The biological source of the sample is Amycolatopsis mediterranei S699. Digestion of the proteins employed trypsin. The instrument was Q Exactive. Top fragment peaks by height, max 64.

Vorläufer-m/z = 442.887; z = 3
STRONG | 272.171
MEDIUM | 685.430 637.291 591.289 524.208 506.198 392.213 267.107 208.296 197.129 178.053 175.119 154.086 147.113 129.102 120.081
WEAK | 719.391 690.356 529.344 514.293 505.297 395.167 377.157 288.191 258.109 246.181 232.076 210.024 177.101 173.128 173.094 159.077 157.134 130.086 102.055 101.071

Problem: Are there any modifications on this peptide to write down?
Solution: No reportable modification.

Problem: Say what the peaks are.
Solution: 175.12 -> y1, 272.17 -> y2, 591.29 -> y5, 690.36 -> y6, 267.11 -> b2, 395.17 -> b3, 524.21 -> b4, 637.29 -> b5, 377.16 -> b3-H2O, 506.20 -> b4-H2O, 102.06 -> a1, 258.11 -> internal-QE, 101.07 -> immonium Q, 120.08 -> immonium F

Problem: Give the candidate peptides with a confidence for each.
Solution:
1) EHQEIVGFDPR: 0.99

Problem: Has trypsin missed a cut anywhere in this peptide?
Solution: No missed cleavages.

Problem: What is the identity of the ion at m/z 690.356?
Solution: The ion y6 gives the peak at m/z 690.356; it corresponds to the last 6 residues (VGFDPR), charge 1+.